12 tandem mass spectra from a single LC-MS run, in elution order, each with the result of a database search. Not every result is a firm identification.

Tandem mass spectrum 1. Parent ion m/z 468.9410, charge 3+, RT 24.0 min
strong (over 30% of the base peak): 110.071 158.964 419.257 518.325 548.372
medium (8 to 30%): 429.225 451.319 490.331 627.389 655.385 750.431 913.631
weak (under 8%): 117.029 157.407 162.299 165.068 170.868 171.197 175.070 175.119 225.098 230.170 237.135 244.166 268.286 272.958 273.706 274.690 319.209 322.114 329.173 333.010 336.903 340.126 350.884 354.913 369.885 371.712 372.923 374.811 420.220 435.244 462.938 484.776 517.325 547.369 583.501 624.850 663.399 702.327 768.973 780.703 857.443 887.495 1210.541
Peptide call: (tmtpro)-NVHSDPK(tmtpro)
Confidence: very strong
Modified residues: a TMTpro tag on the N-terminus and a TMTpro tag on K7
Chemical formula: C49[13C]14H103N13[15N]4O18
Intensity explained: 75%
Backbone bonds with an ion: 6 of 6
Identified fragments:
110.071,immonium H
225.098,int. HS
237.135,int. VH
274.690,y2++
322.114,int. HSD-H2O
340.126,int. HSD
371.712,b4++
419.257,b1
420.220,b5-H2O++
429.225,b5++
435.244,y5-H2O++
451.319,y1
462.938,parent-H2O+++
484.776,y6-H2O++
490.331,a2
518.325,b2
548.372,y2
627.389,a3
655.385,b3
663.399,y3
750.431,y4
857.443,b5
887.495,y5

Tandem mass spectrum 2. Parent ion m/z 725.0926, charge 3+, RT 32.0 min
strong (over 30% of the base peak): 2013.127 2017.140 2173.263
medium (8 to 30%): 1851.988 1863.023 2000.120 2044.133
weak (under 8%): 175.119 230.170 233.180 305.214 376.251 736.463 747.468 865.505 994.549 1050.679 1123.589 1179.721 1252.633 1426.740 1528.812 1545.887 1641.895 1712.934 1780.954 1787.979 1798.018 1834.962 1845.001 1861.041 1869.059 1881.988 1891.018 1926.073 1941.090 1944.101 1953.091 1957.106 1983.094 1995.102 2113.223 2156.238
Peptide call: (tmtpro)-ALK(tmtpro)EEEEK(tmtpro)ER
Confidence: strong
Modified residues: a TMTpro tag on the N-terminus, a TMTpro tag on K3 and a TMTpro tag on K8
Chemical formula: C76[13C]21H164N18[15N]6O30
Intensity explained: 30%
Backbone bonds with an ion: 7 of 9
Identified fragments:
175.119,y1
305.214,tag ion
376.251,b1
736.463,y3
865.505,y4
994.549,y5
1050.679,b4
1123.589,y6
1179.721,b5
1252.633,y7
1798.018,y9
2173.263,parent

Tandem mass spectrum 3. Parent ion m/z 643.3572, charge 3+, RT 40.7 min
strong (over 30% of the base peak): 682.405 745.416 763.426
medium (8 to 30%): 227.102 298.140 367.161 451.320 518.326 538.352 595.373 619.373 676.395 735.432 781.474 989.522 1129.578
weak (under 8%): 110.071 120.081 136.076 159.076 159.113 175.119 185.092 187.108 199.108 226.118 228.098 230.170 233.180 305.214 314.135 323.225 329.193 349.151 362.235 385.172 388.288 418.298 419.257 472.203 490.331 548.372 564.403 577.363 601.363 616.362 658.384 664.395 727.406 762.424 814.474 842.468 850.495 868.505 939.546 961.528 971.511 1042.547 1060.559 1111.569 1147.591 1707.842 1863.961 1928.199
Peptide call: (tmtpro)-GGVTGSPEASVSGSK(tmtpro)
Confidence: very strong
Modified residues: a TMTpro tag on the N-terminus and a TMTpro tag on K15
Chemical formula: C69[13C]14H140N18[15N]4O29
Intensity explained: 87%
Backbone bonds with an ion: 13 of 14
Identified fragments:
159.076,int. TG
159.113,int. SV-CO
185.092,int. SP
187.108,int. SV
199.108,int. PE-CO
227.102,int. PE
298.140,int. PEA
305.214,tag ion
314.135,int. SPE
362.235,b1
385.172,int. SPEA
419.257,b2
451.320,y1
490.331,a3
518.326,b3
538.352,y2
577.363,y3-H2O
595.373,y3
601.363,b4-H2O
619.373,b4
658.384,b5-H2O
664.395,y4-H2O
676.395,b5
682.405,y4
735.432,a6
745.416,b6-H2O
763.426,b6
781.474,y5
842.468,b7-H2O
850.495,y6-H2O
868.505,y6
939.546,y7
961.528,a8
971.511,b8-H2O
989.522,b8
1042.547,b9-H2O
1060.559,b9
1129.578,b10-H2O
1147.591,b10

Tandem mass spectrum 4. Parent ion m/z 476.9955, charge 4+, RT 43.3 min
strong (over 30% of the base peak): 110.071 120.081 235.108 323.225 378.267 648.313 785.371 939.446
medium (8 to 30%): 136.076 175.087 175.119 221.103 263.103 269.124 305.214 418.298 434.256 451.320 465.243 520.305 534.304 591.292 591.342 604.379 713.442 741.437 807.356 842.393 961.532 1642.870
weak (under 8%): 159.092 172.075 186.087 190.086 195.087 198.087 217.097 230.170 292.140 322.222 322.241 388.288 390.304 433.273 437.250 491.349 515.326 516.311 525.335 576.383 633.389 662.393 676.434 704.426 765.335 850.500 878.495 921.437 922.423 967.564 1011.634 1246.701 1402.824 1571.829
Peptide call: (tmtpro)-DFANTIPGHGGIMDR
Confidence: strong
Modified residues: a TMTpro tag on the N-terminus
Chemical formula: C76[13C]7H130N22[15N]2O25S
Intensity explained: 39%
Backbone bonds with an ion: 6 of 14
Identified fragments:
110.071,immonium H
120.081,immonium F
175.119,y1
292.140,int. PGH
305.214,tag ion
591.292,y5
648.313,y6
785.371,y7
842.393,y8
921.437,y9-H2O
922.423,y9-NH3
939.446,y9

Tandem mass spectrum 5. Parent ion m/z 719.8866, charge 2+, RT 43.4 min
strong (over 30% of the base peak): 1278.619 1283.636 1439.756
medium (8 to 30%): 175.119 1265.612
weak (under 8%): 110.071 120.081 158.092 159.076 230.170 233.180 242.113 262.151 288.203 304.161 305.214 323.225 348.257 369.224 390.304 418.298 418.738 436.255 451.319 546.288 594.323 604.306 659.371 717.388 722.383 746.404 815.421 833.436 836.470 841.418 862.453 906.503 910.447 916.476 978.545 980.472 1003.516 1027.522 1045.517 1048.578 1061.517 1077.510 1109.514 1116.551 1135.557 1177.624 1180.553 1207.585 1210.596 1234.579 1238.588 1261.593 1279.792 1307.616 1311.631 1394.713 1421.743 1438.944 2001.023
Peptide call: (tmtpro)-MSAQLAAAESR
Confidence: strong
Modified residues: a TMTpro tag on the N-terminus
Chemical formula: C53[13C]7H104N16[15N]2O20S
Intensity explained: 13%
Backbone bonds with an ion: 9 of 10
Identified fragments:
158.092,y1-NH3
175.119,y1
262.151,y2
305.214,tag ion
436.255,b1
594.323,b3
604.306,y6
717.388,y7
722.383,b4
906.503,b6
916.476,y9
1003.516,y10
1048.578,b8
1177.624,b9

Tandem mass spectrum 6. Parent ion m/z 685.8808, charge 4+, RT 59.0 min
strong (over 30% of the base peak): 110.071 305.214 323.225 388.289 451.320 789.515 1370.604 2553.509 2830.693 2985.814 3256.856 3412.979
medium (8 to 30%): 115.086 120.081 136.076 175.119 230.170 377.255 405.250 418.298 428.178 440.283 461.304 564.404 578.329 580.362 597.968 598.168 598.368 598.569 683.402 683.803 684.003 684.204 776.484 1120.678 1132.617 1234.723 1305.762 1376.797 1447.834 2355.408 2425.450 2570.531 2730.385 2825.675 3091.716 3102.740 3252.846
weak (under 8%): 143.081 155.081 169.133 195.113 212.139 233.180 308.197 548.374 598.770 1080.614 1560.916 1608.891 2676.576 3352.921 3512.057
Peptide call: (tmtpro)-LC(cam)PADDSIK(tmtpro)PGDSPVEK(tmtpro)
Confidence: strong
Modified residues: a TMTpro tag on the N-terminus, carbamidomethylation on C2, a TMTpro tag on K9 and a TMTpro tag on K17
Chemical formula: C101[13C]21H201N23[15N]6O38S
Intensity explained: 12%
Backbone bonds with an ion: 6 of 16
Identified fragments:
305.214,tag ion
418.298,b1
451.320,y1
578.329,b2
580.362,y2
776.484,y4
1132.617,y8
1608.891,b9

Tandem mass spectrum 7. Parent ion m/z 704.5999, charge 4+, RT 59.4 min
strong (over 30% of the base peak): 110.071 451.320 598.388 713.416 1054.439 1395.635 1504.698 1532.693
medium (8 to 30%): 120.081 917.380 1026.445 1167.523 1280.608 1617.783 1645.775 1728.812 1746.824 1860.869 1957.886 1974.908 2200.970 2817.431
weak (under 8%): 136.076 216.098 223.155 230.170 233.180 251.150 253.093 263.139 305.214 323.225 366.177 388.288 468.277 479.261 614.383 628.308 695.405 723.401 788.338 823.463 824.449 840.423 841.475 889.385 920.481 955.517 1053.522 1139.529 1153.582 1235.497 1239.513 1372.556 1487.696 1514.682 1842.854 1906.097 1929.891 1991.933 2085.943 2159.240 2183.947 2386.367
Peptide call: (tmtpro)-YC(cam)C(cam)EHLLDHITNNQDFK(tmtpro)
Confidence: very strong
Modified residues: a TMTpro tag on the N-terminus, carbamidomethylation on C2, carbamidomethylation on C3 and a TMTpro tag on K17
Chemical formula: C110[13C]14H189N29[15N]4O37S2
Intensity explained: 89%
Backbone bonds with an ion: 16 of 16
Identified fragments:
110.071,immonium H
120.081,immonium F
136.076,immonium Y
216.098,int. TN
223.155,int. HL-CO
251.150,int. HL
253.093,int. DH
305.214,tag ion
366.177,int. LDH
451.320,y1
468.277,b1
479.261,int. HLLD
598.388,y2
628.308,b2
695.405,y3-H2O
713.416,y3
788.338,b3
823.463,y4-H2O
824.449,y4-NH3
841.475,y4
889.385,a4
917.380,b4
955.517,y5
1026.445,a5
1054.439,b5
1139.529,a6
1153.582,y7-NH3
1167.523,b6
1280.608,b7
1395.635,b8
1504.698,a9
1514.682,b9-H2O
1532.693,b9
1617.783,a10
1645.775,b10
1728.812,b11-H2O
1746.824,b11
1842.854,b12-H2O
1860.869,b12
1957.886,b13-NH3
1974.908,b13
2085.943,b14-NH3
2200.970,b15-NH3

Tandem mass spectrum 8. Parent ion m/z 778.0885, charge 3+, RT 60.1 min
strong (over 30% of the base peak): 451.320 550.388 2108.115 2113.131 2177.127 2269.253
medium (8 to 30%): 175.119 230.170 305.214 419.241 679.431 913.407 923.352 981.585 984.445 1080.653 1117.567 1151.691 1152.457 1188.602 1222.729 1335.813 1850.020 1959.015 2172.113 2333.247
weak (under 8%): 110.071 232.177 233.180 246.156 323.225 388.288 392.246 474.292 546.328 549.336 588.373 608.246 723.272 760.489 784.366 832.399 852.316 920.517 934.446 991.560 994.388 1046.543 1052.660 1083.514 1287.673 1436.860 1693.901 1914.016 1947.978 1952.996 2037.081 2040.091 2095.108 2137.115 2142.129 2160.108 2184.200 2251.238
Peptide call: (tmtpro)-DK(tmtpro)EVAALTSQM(ox)DMLR
Confidence: strong
Modified residues: a TMTpro tag on the N-terminus, a TMTpro tag on K2 and oxidation on M11
Chemical formula: C86[13C]14H172N22[15N]4O32S2
Intensity explained: 21%
Backbone bonds with an ion: 8 of 14
Identified fragments:
175.119,y1
305.214,tag ion
392.246,a1
419.241,y3
832.399,y7-CH4SO
981.585,b3
1052.660,a4
1080.653,b4
1117.567,y10-CH4SO
1151.691,b5
1188.602,y11-CH4SO
1222.729,b6
1287.673,y12-CH4SO
1335.813,b7
1436.860,b8
1850.020,b12-CH4SO
1914.016,b12

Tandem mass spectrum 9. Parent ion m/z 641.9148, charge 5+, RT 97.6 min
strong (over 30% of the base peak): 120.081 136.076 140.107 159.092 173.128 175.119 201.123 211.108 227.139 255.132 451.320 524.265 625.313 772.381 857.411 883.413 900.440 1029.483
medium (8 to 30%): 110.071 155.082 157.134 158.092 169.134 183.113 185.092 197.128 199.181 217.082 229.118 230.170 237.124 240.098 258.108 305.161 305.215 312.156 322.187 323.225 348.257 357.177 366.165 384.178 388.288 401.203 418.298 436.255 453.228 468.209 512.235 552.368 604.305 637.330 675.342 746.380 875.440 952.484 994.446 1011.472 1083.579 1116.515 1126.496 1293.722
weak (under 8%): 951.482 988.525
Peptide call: (tmtpro)-MSNWQGAIDSC(cam)LEALEMDPSNTK(tmtpro)
Confidence: weak
Identified fragments:
159.092,immonium W
305.215,tag ion
436.255,b1
451.320,y1
552.368,y2
604.305,y8-H2O++
637.330,b3

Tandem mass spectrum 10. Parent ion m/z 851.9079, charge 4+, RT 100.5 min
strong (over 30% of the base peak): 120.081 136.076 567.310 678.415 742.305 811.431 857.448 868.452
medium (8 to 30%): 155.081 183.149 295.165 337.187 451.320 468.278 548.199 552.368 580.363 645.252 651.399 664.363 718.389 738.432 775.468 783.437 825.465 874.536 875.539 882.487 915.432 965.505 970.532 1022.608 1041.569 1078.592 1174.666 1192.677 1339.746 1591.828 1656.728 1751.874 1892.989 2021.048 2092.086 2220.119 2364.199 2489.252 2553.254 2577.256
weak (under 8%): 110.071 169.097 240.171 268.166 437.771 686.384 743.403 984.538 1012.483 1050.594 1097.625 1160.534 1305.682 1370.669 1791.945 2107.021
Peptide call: (tmtpro)-FDPFGPIGTSPSGPNPDHLPPPGYDDMYL
Confidence: strong
Modified residues: a TMTpro tag on the N-terminus
Chemical formula: C151[13C]7H223N33[15N]2O47S
Intensity explained: 41%
Backbone bonds with an ion: 7 of 28
Identified fragments:
110.071,immonium H
120.081,immonium F
136.076,immonium Y
268.166,int. GPI
295.165,y2
548.199,int. PGYDD
567.310,b2
645.252,int. PPGYDD
664.363,b3
783.437,a4
811.431,b4
868.452,b5
965.505,b6
1050.594,a7
1078.592,b7
1305.682,b10-H2O
2107.021,b18-H2O
2220.119,b19-H2O
Likely interfering peptide: (tmtpro)-YPLPVFSTFVLTGSSAEK(tmtpro) (3+), giving y1 451.320, y2 580.363, y3 651.399, b3 678.415, y4 738.432, b4 775.468, y5 825.465, b5 874.536, y6 882.487

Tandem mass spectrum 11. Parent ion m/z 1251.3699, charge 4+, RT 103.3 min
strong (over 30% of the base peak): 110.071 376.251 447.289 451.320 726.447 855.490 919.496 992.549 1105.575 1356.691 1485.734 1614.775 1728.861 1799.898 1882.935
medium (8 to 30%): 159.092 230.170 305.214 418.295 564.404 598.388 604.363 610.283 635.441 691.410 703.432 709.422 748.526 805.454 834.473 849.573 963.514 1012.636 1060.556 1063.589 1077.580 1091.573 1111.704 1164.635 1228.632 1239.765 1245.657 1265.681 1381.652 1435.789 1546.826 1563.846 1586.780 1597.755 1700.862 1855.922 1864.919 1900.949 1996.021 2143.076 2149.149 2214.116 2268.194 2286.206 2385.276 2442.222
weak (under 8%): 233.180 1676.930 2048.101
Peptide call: (tmtpro)-AAPFNNWM(ox)EGAM(ox)EDLQDTFIVHTIEEIQGLTTAHEQFK(tmtpro)
Confidence: very strong
Modified residues: a TMTpro tag on the N-terminus, oxidation on M8, oxidation on M12 and a TMTpro tag on K38
Chemical formula: C210[13C]14H339N51[15N]4O70S2
Intensity explained: 47%
Backbone bonds with an ion: 22 of 37
Identified fragments:
110.071,immonium H
159.092,immonium W
305.214,tag ion
376.251,b1
447.289,b2
451.320,y1
598.388,y2
691.410,b4
709.422,y3-NH3
726.447,y3
805.454,b5
855.490,y4
919.496,b6
992.549,y5
1063.589,y6
1077.580,a7
1105.575,b7
1164.635,y7
1265.681,y8
1381.652,b9
1435.789,y10
1546.826,y11-NH3
1563.846,y11
1676.930,y12
2048.101,y15
2149.149,y16
2268.194,y17-H2O
2286.206,y17
2385.276,y18

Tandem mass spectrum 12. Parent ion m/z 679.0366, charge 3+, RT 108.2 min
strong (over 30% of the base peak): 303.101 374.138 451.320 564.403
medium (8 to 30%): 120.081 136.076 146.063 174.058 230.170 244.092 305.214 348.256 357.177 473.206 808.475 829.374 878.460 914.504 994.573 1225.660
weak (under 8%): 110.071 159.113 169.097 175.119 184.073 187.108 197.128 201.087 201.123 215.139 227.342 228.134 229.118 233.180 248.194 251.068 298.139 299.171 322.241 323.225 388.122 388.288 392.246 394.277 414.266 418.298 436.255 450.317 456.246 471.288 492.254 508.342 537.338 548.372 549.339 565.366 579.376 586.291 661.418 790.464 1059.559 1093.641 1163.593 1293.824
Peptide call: (ac)-MEAVLNELVSVEDLK(tmtpro)
Confidence: very strong
Modified residues: acetylation on the N-terminus and a TMTpro tag on K15
Chemical formula: C83[13C]7H152N18[15N]2O30S
Intensity explained: 60%
Backbone bonds with an ion: 11 of 14
Identified fragments:
146.063,a1
159.113,int. VS-CO
169.097,int. VS-H2O
174.058,b1
187.108,int. VS
201.087,int. EA
201.123,int. VE-CO
228.134,int. LN
229.118,int. VE
244.092,int. NE
303.101,b2
305.214,tag ion
357.177,int. LNE
374.138,b3
451.320,y1
456.246,int. VLNE
473.206,b4
564.403,y2
586.291,b5
661.418,y3-H2O
790.464,y4-H2O
808.475,y4
829.374,b7
994.573,y6
1093.641,y7

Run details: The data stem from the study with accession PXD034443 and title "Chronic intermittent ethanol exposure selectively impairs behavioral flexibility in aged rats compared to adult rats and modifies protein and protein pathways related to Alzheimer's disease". The biological material was derived from Rattus norvegicus. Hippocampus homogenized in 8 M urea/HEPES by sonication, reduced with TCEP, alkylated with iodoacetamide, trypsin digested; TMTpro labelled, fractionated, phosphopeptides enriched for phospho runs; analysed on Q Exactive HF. The peptides result from digestion with trypsin. Analysis was carried out on Q Exactive HF.